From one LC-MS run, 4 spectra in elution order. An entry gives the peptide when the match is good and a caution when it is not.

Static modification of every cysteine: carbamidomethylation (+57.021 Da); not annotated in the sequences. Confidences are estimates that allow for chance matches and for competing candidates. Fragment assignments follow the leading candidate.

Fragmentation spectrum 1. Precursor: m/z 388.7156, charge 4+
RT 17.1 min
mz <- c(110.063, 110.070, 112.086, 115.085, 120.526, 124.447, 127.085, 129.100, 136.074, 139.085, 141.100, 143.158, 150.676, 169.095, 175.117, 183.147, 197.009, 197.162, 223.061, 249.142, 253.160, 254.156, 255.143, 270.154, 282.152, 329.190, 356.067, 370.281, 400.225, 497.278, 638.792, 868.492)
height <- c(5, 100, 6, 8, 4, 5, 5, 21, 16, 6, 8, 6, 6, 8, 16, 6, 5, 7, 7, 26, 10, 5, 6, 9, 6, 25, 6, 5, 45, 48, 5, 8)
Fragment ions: none made
Proposed sequence: unknown

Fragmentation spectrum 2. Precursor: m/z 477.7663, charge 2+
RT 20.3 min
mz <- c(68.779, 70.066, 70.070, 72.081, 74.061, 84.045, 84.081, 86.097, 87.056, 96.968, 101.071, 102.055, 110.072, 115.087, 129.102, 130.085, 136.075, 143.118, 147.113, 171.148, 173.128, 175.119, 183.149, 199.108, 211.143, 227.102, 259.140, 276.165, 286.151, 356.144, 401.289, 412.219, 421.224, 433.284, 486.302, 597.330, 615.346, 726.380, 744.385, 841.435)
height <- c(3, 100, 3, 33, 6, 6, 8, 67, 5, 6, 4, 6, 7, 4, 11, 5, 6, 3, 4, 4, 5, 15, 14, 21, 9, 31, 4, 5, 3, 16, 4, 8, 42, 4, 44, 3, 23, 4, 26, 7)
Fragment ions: none made
Proposed sequence: no reliable match

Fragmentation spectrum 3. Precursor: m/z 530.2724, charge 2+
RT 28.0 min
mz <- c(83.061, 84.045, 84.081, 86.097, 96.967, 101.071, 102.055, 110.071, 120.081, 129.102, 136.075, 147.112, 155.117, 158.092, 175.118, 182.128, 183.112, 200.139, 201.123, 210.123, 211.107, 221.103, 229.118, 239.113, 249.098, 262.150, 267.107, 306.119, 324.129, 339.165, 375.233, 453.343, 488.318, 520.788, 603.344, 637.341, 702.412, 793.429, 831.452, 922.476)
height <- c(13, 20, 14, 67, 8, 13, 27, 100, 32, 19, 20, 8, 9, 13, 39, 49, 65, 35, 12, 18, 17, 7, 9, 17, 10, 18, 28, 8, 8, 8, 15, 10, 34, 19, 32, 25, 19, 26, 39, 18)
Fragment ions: 175.118 [y1], 637.341 [y5], 793.429 [y7], 922.476 [y8], 267.107 [b2], 324.129 [b3], 158.092 [y1-NH3], 249.098 [b2-H2O], 306.119 [b3-H2O], 239.113 [a2], 84.045 [immonium E-H2O], 102.055 [immonium E], 110.071 [immonium H], 120.081 [immonium F]
Proposed sequence: HEGVPAFFR
Chance of being right: 99%
Further peaks fit a co-eluting peptide: QVEVDLLSR, 2+, precursor 529.80. Ions: 262.150 [y2], 375.233 [y3], 488.318 [y4], 603.344 [y5], 702.412 [y6], 831.452 [y7]

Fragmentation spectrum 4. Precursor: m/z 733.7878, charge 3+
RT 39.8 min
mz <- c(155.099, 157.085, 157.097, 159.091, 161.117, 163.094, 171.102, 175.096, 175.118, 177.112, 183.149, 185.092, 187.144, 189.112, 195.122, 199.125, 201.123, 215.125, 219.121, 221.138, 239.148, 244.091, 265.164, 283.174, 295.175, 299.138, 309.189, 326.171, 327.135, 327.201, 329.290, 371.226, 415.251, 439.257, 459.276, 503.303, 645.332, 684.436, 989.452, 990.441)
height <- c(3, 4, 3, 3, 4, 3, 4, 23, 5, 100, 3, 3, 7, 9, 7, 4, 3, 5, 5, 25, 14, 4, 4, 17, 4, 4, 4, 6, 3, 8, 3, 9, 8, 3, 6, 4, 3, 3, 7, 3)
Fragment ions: none made
Proposed sequence: none found

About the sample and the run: The sample under study is from Mus musculus. Conditions of this sample: run type: fraction series; material: testis mitochondria; genotype: ClpP knockout; extract: digitonin-solubilised mitochondrial complexes, blue native gel slice. enzyme=trypsin. Instrument = Q Exactive; fragmentation = HCD.